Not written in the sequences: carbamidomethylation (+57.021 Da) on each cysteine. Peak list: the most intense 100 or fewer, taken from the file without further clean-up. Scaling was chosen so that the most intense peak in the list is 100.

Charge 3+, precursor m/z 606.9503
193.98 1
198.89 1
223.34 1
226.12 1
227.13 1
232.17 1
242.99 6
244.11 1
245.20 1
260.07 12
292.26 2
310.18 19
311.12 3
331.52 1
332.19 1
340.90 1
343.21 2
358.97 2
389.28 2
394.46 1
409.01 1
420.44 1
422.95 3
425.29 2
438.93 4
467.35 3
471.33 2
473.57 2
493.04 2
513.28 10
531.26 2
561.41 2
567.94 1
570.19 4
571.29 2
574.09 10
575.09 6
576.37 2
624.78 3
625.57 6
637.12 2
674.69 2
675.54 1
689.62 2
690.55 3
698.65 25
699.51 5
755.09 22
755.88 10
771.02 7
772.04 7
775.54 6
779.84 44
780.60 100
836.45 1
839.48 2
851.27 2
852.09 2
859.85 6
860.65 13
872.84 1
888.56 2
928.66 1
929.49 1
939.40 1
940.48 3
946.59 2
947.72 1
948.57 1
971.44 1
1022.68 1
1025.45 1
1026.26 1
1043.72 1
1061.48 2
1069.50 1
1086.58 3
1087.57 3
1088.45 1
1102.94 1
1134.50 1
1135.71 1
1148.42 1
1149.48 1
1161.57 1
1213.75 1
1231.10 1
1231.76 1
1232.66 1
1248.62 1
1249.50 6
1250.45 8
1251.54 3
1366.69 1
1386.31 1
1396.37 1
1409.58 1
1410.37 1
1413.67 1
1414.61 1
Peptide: VCYFTSN[+0.9840]GITHIDYK
Probability correct: 98%
Intensity explained: 52%
Bond coverage: 8 of 14
Fragment annotation:
mz,ion
260.07,b2
310.18,y2
425.29,y3
473.57,y8++
513.28,b9-H2O++
531.26,y9++
570.19,b4
574.09,y14+++
698.65,y12++
755.09,b13++
780.60,y13++
860.65,y14++
1249.50,y11

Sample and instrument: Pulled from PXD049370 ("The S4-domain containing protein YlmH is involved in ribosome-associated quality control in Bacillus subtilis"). The sample comes from Bacillus subtilis subsp. subtilis str. 168. FLAG-tagged protein pulled down with anti-FLAG M2 beads from LB-grown cells, SDS-PAGE, in-gel trypsin digestion, C18 cleanup; Easy-nLC 1200, 50 cm C18 column, 60 min gradient, Q Exactive Plus, HCD, label-free. Sample details: strain: 168; material: cells; medium: LB; extract: anti-FLAG affinity pull-down, in-gel tryptic digest. Protein cleavage by trypsin. Which instrument? Q Exactive Plus. Fragments were measured at unit resolution, so match them within 0.5 m/z.